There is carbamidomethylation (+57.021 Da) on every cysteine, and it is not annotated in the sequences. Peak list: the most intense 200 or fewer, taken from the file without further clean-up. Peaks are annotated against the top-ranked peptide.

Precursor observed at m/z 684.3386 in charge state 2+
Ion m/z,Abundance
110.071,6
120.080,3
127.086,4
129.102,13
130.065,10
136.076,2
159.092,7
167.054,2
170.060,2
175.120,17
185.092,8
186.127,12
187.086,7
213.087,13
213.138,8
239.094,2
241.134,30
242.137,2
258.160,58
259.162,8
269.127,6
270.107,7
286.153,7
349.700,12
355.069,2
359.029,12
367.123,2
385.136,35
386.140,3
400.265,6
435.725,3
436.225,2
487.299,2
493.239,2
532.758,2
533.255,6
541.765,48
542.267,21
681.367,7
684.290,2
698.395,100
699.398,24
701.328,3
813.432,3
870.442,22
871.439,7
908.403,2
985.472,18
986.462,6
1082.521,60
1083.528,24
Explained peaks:
175.12  y1
400.27  y3
487.30  y4
698.40  y6
349.70  y6++
870.44  y8
435.73  y8++
985.47  y9
493.24  y9++
1082.52  y10
541.77  y10++
286.15  b2
681.37  y6-NH3
532.76  y10-H2O++
533.26  y10-NH3++
258.16  a2
185.09  int. SP
213.09  int. PD
270.11  int. PDG
385.14  int. PDGD
159.09  W immonium
259.16  a2 isotope
386.14  int. PDGD isotope
436.23  y8++ isotope
542.27  y10++ isotope
699.40  y6 isotope
871.44  y8 isotope
1083.53  y10 isotope
Best candidate: WVPDGDPNSPKR
Confidence: secure, 99%
Other contenders: nothing close
Elemental formula: C60H90N18O19; Share of listed intensity explained: 79%; Bond coverage: 7 of 11; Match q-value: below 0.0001; Protein: Class II aldolase/adducin N-terminal domain-containing protein (DPMN_165753, A0A9D4ITJ5); Protein's organism: Dreissena polymorpha

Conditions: Species of origin: Dreissena polymorpha. For digestion, trypsin was used. Acquisition instrument: Q Exactive HF.